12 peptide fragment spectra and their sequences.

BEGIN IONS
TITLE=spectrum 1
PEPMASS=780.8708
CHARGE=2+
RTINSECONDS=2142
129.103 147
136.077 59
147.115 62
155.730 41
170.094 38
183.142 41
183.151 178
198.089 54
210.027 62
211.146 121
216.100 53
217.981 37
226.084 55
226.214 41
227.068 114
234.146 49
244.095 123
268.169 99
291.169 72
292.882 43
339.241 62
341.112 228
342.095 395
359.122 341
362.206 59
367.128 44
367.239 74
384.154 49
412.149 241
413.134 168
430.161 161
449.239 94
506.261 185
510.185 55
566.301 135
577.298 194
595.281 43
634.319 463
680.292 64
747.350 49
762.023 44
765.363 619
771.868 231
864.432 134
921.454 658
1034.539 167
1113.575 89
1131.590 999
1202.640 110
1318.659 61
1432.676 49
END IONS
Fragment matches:
147.115	y1
234.146	y2
291.169	y3
362.206	y4
449.239	y5
506.261	y6
577.298	y7
634.319	y8
765.363	y9
864.432	y10
921.454	y11
1034.539	y12
1131.590	y13
566.301	y13++
1202.640	y14
1432.676	y16
244.095	b2
359.122	b3
430.161	b4
129.103	y1-H2O
747.350	y9-H2O
1113.575	y13-H2O
226.084	b2-H2O
227.068	b2-NH3
341.112	b3-H2O
342.095	b3-NH3
412.149	b4-H2O
413.134	b4-NH3
510.185	b5-NH3
680.292	b7-NH3
216.100	a2
771.868	p-H2O++
183.151	PL-CO internal
211.146	PL internal
268.169	PLG internal
367.239	PLGV internal
Suggested sequence: QDDAPLGVMGAGSAGSK (near certain)

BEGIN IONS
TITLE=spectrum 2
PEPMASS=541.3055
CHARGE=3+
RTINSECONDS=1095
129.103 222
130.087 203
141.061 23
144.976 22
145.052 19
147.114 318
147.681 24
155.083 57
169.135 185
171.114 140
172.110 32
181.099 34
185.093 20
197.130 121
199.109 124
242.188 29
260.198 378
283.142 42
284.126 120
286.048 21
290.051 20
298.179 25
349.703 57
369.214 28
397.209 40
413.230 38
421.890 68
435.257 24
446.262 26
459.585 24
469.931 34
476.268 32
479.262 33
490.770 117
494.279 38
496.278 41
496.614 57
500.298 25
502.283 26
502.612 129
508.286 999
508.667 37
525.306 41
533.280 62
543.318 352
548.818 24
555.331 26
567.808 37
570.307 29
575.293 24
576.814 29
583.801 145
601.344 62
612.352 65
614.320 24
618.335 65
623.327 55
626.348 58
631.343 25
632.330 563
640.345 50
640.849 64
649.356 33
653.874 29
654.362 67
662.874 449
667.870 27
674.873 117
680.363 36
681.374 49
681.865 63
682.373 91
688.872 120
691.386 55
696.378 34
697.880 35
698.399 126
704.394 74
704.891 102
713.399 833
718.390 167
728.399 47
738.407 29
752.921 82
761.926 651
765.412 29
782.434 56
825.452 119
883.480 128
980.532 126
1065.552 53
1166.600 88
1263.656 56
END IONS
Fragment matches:
147.114	y1
260.198	y2
446.262	y4
543.318	y5
728.399	y7
825.452	y8
413.230	y8++
555.331	y10++
612.352	y11++
662.874	y12++
713.399	y13++
761.926	y14++
508.286	y14+++
197.130	b2
298.179	b3
681.865	b13++
738.407	b14++
129.103	y1-H2O
130.087	y1-NH3
242.188	y2-H2O
525.306	y5-H2O
653.874	y12-H2O++
654.362	y12-NH3++
704.394	y13-H2O++
704.891	y13-NH3++
752.921	y14-H2O++
169.135	a2
155.083	PG internal
171.114	PT-CO internal
181.099	PT-H2O internal
199.109	PT internal
283.142	PGQ internal
284.126	PGE internal
397.209	PGEI internal
500.298	TNRK internal
570.307	PTTNR internal
698.399	PTTNRK internal
Suggested sequence: VPTTNRKPGQPGEIK (near certain)

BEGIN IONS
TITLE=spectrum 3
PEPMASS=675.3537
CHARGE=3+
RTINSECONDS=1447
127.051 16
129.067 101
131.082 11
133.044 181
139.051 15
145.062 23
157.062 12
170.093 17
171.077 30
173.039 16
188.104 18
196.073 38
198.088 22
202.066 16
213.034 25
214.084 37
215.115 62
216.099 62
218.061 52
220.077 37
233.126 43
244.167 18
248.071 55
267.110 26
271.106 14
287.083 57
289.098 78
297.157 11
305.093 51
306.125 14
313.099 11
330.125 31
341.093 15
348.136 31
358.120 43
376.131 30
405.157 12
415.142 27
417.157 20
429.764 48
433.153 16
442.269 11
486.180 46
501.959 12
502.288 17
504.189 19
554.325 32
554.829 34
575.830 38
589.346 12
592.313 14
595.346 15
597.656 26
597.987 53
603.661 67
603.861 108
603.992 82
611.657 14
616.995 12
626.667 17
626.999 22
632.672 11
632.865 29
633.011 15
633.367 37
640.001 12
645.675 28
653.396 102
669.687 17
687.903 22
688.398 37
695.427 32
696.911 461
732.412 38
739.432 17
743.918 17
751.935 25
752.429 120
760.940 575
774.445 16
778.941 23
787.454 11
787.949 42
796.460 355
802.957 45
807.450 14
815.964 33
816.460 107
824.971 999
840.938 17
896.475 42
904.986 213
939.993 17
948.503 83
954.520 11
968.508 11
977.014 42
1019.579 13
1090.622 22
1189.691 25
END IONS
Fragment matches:
244.167	y2
442.269	y4
695.427	y6
554.325	y10++
603.861	y11++
653.396	y12++
696.911	y13++
760.940	y14++
796.460	y15++
824.971	y16++
904.986	y17++
603.661	y17+++
948.503	y18++
632.672	y18+++
977.014	y19++
129.067	b2
216.099	b3
376.131	b4
433.153	b5
504.189	b6
1019.579	y9-NH3
1090.622	y10-NH3
1189.691	y11-NH3
595.346	y11-NH3++
687.903	y13-H2O++
688.398	y13-NH3++
751.935	y14-H2O++
752.429	y14-NH3++
787.454	y15-H2O++
787.949	y15-NH3++
815.964	y16-H2O++
816.460	y16-NH3++
896.475	y17-NH3++
939.993	y18-NH3++
968.508	y19-NH3++
198.088	b3-H2O
358.120	b4-H2O
415.142	b5-H2O
486.180	b6-H2O
188.104	a3
348.136	a4
405.157	a5
669.687	p-NH3+++
127.051	GS-H2O internal
145.062	GS internal
218.061	C(+57.02)G internal
220.077	SC(+57.02)-CO internal
248.071	SC(+57.02) internal
287.083	GSC(+57.02)-H2O internal
289.098	C(+57.02)GA internal
305.093	GSC(+57.02) internal
417.157	C(+57.02)GAQ internal
133.044	imm(C(cam))
554.829	y10++ M+1
603.992	y17+++ M+1
633.011	y18+++ M+1
Suggested sequence: AGSC(+57.02)GAQSVVANARPRPTPK (near certain)

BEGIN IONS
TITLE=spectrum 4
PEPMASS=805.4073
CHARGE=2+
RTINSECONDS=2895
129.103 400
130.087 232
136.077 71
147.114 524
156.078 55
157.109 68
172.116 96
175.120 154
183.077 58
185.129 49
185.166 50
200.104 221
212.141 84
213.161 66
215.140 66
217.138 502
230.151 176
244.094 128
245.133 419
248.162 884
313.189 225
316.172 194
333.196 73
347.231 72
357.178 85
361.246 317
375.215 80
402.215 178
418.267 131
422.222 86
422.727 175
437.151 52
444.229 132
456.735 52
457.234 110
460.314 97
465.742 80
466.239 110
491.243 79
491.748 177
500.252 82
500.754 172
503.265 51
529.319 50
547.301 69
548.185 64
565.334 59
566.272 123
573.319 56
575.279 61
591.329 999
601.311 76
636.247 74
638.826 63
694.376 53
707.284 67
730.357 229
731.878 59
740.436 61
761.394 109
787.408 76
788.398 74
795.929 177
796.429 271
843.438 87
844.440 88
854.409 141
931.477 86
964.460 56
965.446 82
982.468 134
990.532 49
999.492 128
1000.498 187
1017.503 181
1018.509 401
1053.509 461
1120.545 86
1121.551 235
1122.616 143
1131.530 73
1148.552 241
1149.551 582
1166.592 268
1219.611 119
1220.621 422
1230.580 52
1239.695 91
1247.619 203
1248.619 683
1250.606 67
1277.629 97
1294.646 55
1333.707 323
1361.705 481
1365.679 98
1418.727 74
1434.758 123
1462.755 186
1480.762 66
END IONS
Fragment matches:
147.114	y1
248.162	y2
347.231	y3
418.267	y4
565.334	y5
694.376	y6
854.409	y7
982.468	y8
1053.509	y9
1166.592	y10
1294.646	y11
1365.679	y12
245.133	b2
316.172	b3
444.229	b4
129.103	y1-H2O
130.087	y1-NH3
230.151	y2-H2O
964.460	y8-H2O
965.446	y8-NH3
1149.551	y10-NH3
575.279	y10-NH3++
1277.629	y11-NH3
638.826	y11-H2O++
217.138	a2
313.189	LAQ internal
437.151	C(+57.02)EF internal
Suggested sequence: MLAQLAQC(+57.02)EFAVTK (near certain)

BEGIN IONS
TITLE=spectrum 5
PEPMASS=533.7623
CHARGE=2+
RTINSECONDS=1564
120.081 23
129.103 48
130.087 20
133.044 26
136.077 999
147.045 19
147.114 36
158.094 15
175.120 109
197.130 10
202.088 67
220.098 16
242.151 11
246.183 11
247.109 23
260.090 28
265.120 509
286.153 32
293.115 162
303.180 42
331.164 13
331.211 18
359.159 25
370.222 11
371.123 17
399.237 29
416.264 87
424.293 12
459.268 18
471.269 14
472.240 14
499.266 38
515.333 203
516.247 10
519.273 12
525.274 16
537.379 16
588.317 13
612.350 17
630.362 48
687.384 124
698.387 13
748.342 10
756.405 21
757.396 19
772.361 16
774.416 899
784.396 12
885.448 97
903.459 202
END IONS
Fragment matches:
175.120	y1
303.180	y2
416.264	y3
515.333	y4
630.362	y5
687.384	y6
774.416	y7
903.459	y8
293.115	b2
158.094	y1-NH3
286.153	y2-NH3
399.237	y3-NH3
612.350	y5-H2O
756.405	y7-H2O
757.396	y7-NH3
885.448	y8-H2O
265.120	a2
242.151	LQ internal
260.090	SGD internal
359.159	SGDV internal
136.077	imm(Y)
Suggested sequence: YESGDVLQR (near certain)

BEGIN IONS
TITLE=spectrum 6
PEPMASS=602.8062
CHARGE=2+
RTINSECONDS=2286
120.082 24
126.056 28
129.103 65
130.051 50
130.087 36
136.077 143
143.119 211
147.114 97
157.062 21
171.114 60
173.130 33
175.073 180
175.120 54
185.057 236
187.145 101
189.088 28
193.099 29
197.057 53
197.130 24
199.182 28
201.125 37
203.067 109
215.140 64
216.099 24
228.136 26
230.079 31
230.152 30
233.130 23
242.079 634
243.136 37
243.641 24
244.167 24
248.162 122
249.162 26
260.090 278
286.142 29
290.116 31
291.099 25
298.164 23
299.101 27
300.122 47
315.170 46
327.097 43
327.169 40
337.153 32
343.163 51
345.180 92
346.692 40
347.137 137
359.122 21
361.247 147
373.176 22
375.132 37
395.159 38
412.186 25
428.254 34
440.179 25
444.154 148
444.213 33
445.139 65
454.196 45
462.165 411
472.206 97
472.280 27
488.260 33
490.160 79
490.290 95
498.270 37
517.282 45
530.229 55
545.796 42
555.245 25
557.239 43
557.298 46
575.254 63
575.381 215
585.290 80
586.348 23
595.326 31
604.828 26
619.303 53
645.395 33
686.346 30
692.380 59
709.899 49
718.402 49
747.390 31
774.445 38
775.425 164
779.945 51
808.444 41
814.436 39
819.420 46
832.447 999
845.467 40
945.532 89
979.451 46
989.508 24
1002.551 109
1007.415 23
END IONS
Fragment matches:
147.114	y1
248.162	y2
361.247	y3
490.290	y4
718.402	y6
775.425	y7
832.447	y8
945.532	y9
1002.551	y10
203.067	b2
260.090	b3
373.176	b4
129.103	y1-H2O
130.087	y1-NH3
230.152	y2-H2O
472.280	y4-H2O
586.348	y5-NH3
814.436	y8-H2O
185.057	b2-H2O
242.079	b3-H2O
412.186	b5-H2O
175.073	a2
345.180	a4
143.119	GL-CO internal
171.114	GL internal
187.145	LT-CO internal
197.130	LT-H2O internal
215.140	LT internal
228.136	GLG internal
230.079	GGD internal
243.136	IE internal
286.142	GDI internal
315.170	SGLG internal
343.163	LGGD internal
Suggested sequence: DSGLGGDIELTK (near certain)

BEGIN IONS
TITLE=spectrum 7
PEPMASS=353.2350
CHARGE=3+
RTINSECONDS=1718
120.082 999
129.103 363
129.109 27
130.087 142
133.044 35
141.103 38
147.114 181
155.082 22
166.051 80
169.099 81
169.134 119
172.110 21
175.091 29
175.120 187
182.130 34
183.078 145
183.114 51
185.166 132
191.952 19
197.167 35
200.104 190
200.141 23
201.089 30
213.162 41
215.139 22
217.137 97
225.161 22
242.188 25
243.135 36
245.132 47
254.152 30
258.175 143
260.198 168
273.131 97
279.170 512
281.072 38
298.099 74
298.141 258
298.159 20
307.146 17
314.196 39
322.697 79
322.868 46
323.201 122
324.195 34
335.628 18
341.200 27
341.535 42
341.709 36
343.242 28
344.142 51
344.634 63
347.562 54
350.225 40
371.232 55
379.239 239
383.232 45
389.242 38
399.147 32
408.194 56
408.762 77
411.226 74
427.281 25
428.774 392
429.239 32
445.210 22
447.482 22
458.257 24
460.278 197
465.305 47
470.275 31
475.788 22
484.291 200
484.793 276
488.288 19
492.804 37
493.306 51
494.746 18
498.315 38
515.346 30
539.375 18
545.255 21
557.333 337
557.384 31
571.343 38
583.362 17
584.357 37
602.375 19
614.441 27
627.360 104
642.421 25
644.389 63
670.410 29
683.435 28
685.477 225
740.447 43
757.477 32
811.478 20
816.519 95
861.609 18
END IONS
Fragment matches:
147.114	y1
614.441	y5
685.477	y6
343.242	y6++
816.519	y7
408.762	y7++
465.305	y8++
242.188	b2
350.225	b6++
129.103	y1-H2O
130.087	y1-NH3
225.161	b2-NH3
341.709	b6-NH3++
347.562	p-NH3+++
Suggested sequence: KLMAVRIVK (very likely)

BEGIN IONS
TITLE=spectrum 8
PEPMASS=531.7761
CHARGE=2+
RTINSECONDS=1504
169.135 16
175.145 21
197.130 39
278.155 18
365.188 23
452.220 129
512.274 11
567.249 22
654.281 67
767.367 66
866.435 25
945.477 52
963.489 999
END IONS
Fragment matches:
767.367	y7
866.435	y8
963.489	y9
197.130	b2
945.477	y9-H2O
169.135	a2
Suggested sequence: VPVEPSSYGK (very likely)

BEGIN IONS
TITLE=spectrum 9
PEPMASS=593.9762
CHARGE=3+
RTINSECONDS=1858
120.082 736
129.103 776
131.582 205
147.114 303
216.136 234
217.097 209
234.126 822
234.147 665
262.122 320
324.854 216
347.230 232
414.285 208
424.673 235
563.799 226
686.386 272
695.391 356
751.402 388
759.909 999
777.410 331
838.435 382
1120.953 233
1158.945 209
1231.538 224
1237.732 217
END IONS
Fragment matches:
147.114	y1
234.147	y2
347.230	y3
777.410	y7
695.391	y12++
759.909	y13++
262.122	b2
129.103	y1-H2O
216.136	y2-H2O
686.386	y12-H2O++
751.402	y13-NH3++
234.126	a2
120.082	imm(F)
Suggested sequence: NFEENIKKDDTVISK (very likely)

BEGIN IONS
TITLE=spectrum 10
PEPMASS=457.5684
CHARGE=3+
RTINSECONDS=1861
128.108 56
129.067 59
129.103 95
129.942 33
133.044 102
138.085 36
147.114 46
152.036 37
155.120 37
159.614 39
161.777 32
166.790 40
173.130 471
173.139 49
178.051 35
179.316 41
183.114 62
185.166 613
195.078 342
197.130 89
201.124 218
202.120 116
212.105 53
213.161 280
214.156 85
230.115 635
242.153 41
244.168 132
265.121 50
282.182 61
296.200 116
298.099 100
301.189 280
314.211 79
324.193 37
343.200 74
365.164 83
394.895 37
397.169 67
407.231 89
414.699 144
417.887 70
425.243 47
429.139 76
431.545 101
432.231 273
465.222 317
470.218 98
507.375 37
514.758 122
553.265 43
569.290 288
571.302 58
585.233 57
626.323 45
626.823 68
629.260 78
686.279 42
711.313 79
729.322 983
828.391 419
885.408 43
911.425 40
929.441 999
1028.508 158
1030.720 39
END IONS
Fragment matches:
147.114	y1
244.168	y2
301.189	y3
432.231	y4
569.290	y5
729.322	y6
365.164	y6++
828.391	y7
414.699	y7++
929.441	y8
465.222	y8++
1028.508	y9
514.758	y9++
571.302	y10++
230.115	b2
343.200	b3
129.103	y1-H2O
911.425	y8-H2O
626.323	y11-H2O++
626.823	y11-NH3++
212.105	b2-H2O
425.243	b4-NH3
202.120	a2
173.130	VT-CO internal
183.114	VT-H2O internal
185.166	LV-CO internal
201.124	VT internal
213.161	LV internal
214.156	QL-CO internal
242.153	QL internal
296.200	LVT-H2O internal
298.099	C(+57.02)H internal
314.211	LVT internal
397.169	VC(+57.02)H internal
429.139	C(+57.02)HM internal
133.044	imm(C(cam))
Suggested sequence: TQLVTVC(+57.02)HMGPK (near certain)

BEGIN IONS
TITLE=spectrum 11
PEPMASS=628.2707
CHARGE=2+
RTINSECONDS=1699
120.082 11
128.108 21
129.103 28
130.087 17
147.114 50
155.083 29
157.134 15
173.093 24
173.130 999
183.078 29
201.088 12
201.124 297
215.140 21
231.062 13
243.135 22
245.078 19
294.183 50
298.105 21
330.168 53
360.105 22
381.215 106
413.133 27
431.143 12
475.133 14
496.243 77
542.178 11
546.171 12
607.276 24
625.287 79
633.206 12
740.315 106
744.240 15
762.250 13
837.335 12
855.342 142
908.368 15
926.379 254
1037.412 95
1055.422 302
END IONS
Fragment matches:
147.114	y1
294.183	y2
381.215	y3
496.243	y4
625.287	y5
740.315	y6
855.342	y7
926.379	y8
1055.422	y9
201.124	b2
330.168	b3
129.103	y1-H2O
130.087	y1-NH3
607.276	y5-H2O
837.335	y7-H2O
908.368	y8-H2O
1037.412	y9-H2O
173.130	a2
173.093	EA-CO internal
183.078	EA-H2O internal
201.088	EA internal
215.140	LE-CO internal
231.062	DD internal
243.135	LE internal
245.078	DE internal
360.105	DDE internal
431.143	EADD internal
475.133	DDED internal
120.082	imm(F)
Suggested sequence: SLEADDEDSFK (near certain)

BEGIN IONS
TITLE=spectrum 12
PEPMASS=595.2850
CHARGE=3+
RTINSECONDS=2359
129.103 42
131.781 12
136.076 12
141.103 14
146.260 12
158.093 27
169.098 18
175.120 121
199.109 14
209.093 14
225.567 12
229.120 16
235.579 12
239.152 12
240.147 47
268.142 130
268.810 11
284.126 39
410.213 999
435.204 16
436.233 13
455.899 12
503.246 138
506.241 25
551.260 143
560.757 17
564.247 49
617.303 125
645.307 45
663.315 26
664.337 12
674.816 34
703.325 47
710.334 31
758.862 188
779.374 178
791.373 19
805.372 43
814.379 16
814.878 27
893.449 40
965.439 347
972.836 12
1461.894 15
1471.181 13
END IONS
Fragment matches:
175.120	y1
435.204	y3
564.247	y4
410.213	y6++
503.246	y8++
560.757	y9++
617.303	y10++
674.816	y11++
710.334	y12++
758.862	y13++
506.241	y13+++
268.142	b2
436.233	b4
551.260	b5
779.374	b7
965.439	b9
805.372	b14++
158.093	y1-NH3
703.325	y5-NH3
240.147	a2
141.103	PA-CO internal
169.098	PA internal
229.120	DI internal
284.126	PAD internal
Suggested sequence: (-17.03)-QRPADIDADVREMER (near certain)

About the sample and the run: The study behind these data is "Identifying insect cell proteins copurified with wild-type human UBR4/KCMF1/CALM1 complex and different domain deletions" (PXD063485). Organism(s): Trichoplusia ni. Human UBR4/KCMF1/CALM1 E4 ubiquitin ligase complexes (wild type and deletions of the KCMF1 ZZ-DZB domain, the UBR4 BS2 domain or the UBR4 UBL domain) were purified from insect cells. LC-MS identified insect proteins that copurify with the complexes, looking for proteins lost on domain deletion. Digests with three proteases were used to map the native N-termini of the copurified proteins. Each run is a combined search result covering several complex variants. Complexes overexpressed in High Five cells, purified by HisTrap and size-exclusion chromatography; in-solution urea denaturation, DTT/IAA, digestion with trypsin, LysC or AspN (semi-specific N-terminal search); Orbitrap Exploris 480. Experimental condition: strain: High Five cells; material: purified recombinant human UBR4/KCMF1/CALM1 complex with copurified insect proteins; extract: HisTrap affinity and size-exclusion purification. Protein cleavage by trypsin. Setup: Orbitrap Exploris 480, HCD.